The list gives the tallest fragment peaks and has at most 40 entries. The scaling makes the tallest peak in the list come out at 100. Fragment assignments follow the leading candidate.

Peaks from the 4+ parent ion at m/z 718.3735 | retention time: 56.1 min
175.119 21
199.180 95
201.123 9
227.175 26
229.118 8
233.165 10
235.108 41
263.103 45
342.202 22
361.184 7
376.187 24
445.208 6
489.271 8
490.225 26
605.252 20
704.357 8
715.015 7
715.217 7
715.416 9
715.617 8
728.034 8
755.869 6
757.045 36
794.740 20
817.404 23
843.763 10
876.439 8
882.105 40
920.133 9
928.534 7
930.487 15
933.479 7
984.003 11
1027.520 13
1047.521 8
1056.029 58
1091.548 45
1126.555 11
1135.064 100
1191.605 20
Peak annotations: y(1)+ +R 175.119 | y(3)+ +AD 361.184 | y(4)+ +E 490.225 | y(5)+ +D 605.252 | y(7)+ +VL 817.404 | y(8)+ +L 930.487 | y(12)++ 755.869 | y(15)++ +NLK 933.479 | y(16)++ +T 984.003 | y(17)++ +S 1027.520 | y(18)++ +G 1056.029 | y(18)+++ 704.357 | y(19)++ +A 1091.548 | y(19)+++ 728.034 | y(20)++ +S 1135.064 | y(20)+++ 757.045 | y(21)++ +L 1191.605 | y(21)+++ 794.740 | y(22)+++ +F 843.763 | y(23)+++ +D 882.105 | b(2)+ +LI 227.175 | b(3)+ +D 342.202 | b(4)+ +F 489.271 | y(18)-NH3++ 1047.521 | y(20)-NH3++ 1126.555 | a(2)+ 199.180 | internal LS 201.123 | internal ID 229.118 | internal DF-CO 235.108 | internal DF 263.103 | internal IDF 376.187
Putative peptide: LIDFLSAGSTNLKRC[Carbamidomethyl]TYLVLDEADR
Conf.: secure
Modified residues: carbamidomethylation on C15 | Monoisotopic mass: 2869.4644 Da | Intensity explained: 92%

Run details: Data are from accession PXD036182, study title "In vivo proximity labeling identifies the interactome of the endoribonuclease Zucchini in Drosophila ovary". Sampled organism(s): Drosophila melanogaster. Recorded for this sample: material: ovary; genotype: transgenic Zucchini-TurboID; treatment: bait: Zucchini-TurboID; extract: streptavidin-enriched biotinylated peptides. Enzymatic digestion was performed using trypsin. Which instrument and fragmentation? Orbitrap Eclipse and HCD.